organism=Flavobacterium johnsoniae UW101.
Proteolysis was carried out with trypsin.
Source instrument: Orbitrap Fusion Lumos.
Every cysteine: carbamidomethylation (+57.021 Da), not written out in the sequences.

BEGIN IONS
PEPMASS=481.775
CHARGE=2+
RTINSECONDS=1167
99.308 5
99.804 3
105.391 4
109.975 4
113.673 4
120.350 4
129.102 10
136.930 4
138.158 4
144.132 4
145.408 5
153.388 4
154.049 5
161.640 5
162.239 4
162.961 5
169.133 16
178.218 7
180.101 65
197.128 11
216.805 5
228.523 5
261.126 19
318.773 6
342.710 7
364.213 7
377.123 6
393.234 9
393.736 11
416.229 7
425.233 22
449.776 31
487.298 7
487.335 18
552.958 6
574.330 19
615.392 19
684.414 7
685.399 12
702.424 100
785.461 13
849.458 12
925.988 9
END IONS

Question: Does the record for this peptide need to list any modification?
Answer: Yes, record oxidation on M2.

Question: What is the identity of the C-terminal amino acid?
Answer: Lysine, symbol K.

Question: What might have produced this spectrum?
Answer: LM[Oxidation]SQALRK
Confidence: 99%
Alternatives: none close

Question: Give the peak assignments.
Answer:
ion	m/z
y1-H2O	129.102
b2-CH4SO	197.128
b2	261.126
y6-H2O++	342.710
y7-CH4SO++	393.234
y7-H2O++	416.229
y7++	425.233
precursor-CH4SO++	449.776
y4	487.335
y5	615.392
y6-H2O	684.414
y6-NH3	685.399
y6	702.424
y7-CH4SO	785.461
y7	849.458